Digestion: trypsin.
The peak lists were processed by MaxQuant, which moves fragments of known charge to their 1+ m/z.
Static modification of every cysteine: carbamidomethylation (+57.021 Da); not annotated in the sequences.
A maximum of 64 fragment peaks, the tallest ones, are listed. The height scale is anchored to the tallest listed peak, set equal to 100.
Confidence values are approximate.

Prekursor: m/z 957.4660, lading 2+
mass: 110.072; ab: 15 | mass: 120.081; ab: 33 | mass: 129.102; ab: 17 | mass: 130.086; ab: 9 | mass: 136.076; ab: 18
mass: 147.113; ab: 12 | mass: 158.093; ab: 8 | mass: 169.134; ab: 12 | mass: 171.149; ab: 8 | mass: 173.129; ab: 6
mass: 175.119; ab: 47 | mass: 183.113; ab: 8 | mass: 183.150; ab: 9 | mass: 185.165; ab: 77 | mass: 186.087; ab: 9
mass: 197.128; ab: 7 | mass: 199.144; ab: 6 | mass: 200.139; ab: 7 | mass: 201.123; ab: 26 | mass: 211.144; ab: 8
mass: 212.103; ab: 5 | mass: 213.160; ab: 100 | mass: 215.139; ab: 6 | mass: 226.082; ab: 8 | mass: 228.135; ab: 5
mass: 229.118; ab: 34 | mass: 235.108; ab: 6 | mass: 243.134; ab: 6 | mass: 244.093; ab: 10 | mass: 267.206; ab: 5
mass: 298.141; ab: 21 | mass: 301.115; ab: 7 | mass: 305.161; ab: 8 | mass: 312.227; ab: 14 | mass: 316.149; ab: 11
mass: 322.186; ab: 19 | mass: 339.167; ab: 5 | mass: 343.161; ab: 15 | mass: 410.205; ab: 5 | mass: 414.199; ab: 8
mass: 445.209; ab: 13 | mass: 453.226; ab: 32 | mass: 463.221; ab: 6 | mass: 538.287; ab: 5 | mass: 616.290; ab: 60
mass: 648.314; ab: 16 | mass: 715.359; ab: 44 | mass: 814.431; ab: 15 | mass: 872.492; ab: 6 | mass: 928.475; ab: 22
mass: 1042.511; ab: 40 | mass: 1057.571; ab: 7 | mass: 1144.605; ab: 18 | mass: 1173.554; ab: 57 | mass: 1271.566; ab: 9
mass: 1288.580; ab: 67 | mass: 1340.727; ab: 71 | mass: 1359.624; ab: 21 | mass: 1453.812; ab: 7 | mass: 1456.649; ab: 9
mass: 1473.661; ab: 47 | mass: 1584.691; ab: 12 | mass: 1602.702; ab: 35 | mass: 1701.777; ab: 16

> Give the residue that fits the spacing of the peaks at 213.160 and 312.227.
A gap of 99.067 fits valine (V), residue mass 99.068.

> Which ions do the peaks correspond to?
y(1)+ +R = 175.119, y(2)+ +F = 322.186, y(3)+ +M = 453.226, y(4)+ +Y = 616.290, y(5)+ +V = 715.359, y(6)+ +V = 814.431, y(7)+ +N = 928.475, y(8)+ +N = 1042.511, y(9)+ +M = 1173.554, y(10)+ +D = 1288.580, y(11)+ +A = 1359.624, y(12)+ +N = 1473.661, y(13)+ +E = 1602.702, y(14)+ +V = 1701.777, b(2)+ +LV = 213.160, b(3)+ +V = 312.227, y(1)-NH3+ = 158.093, y(2)-NH3+ = 305.161, y(10)-NH3+ = 1271.566, y(13)-H2O+ = 1584.691, b(5)-NH3+ = 538.287, a(2)+ = 185.165, int VV-CO = 171.149, int NA = 186.087, int VV = 199.144, int VE-CO = 201.123, int EN-H2O = 226.082, int VE = 229.118, int EN = 244.093, int NAD = 301.115, int VEN = 343.161, int VENA = 414.199, immonium F = 120.081, immonium Y = 136.076

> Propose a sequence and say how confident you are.
LVVENADMNNVVYMFR (prob. 0.99)

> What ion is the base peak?
The annotation at m/z 213.160 is b(2)+, which stands for the first 2 residues (LV), charge 1+.

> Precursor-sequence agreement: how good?
Error in ppm: 0.0 (calculated m/z 957.4660).

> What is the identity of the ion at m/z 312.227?
The ion b(3)+ accounts for m/z 312.227: the first 3 residues (LVV), charge 1+.

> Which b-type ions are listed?
b2 and b3.